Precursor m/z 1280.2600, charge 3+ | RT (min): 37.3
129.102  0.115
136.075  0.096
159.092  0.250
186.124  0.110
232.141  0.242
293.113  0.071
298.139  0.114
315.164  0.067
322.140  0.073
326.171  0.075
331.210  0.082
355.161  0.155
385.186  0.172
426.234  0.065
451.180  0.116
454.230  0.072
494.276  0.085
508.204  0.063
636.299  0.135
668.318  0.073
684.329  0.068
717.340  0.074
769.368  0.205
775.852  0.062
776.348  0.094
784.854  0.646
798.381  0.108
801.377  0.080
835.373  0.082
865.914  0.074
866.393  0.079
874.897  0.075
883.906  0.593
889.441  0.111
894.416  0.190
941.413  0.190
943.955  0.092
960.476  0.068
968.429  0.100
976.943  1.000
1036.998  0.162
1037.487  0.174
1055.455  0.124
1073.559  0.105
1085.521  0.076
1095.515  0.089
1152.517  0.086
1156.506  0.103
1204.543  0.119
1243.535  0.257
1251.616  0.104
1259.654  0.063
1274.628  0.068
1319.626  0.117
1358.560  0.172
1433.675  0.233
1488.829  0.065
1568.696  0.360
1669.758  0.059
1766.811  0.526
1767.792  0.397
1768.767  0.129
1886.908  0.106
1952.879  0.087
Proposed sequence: SAYEGKPGVALMDNPAEGVWPTPLDSTNGDTC[Propionamide]YVGR - 0.90
Theoretical neutral mass: 3837.7614 Da; Error: -0.9 ppm; Intensity explained: 84%; Bond coverage: 26 of 35; From protein: Aspartate-semialdehyde dehydrogenase (asd, B2URK5); Species: Akkermansia muciniphila
Marked peaks: 136.08 = immonium Y, 159.09 = immonium W, 186.12 = int GK, 232.14 = y_2, 293.11 = int YE, 298.14 = int PAE, 315.16 = int EGK, 322.14 = b_3, 326.17 = int PLD, 331.21 = y_3, 355.16 = int PAEG, 385.19 = y_6(2+), 451.18 = b_4, 454.23 = int PAEGV, 494.28 = y_4, 508.20 = b_5, 636.30 = b_6, 668.32 = y_5, 717.34 = b_14(2+), 769.37 = y_6, 775.85 = y_14-H2O(2+), 776.35 = y_14-NH3(2+), 784.85 = y_14(2+), 801.38 = b_16(2+), 835.37 = y_15(2+), 865.91 = b_17(2+), 866.39 = y_7-H2O, 874.90 = y_16-H2O(2+), 883.91 = y_16(2+), 889.44 = b_9, 894.42 = b_18(2+), 941.41 = y_8, 943.96 = b_19(2+), 960.48 = b_10, 968.43 = y_17-NH3(2+), 976.94 = y_17(2+), 1037.00 = b_20(2+), 1055.46 = y_9, 1073.56 = b_11, 1085.52 = b_21(2+), 1156.51 = y_10, 1243.54 = y_11, 1319.63 = b_13, 1358.56 = y_12, 1433.68 = b_14, 1568.70 = y_14, 1669.76 = y_15, 1766.81 = y_16, 1886.91 = b_19, 1952.88 = y_17

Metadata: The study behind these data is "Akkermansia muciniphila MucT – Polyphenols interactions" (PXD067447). Sample from Akkermansia muciniphila ATCC BAA-835. Digestion enzyme: trypsin. Instrument: Orbitrap Exploris 480 (fragmentation by HCD).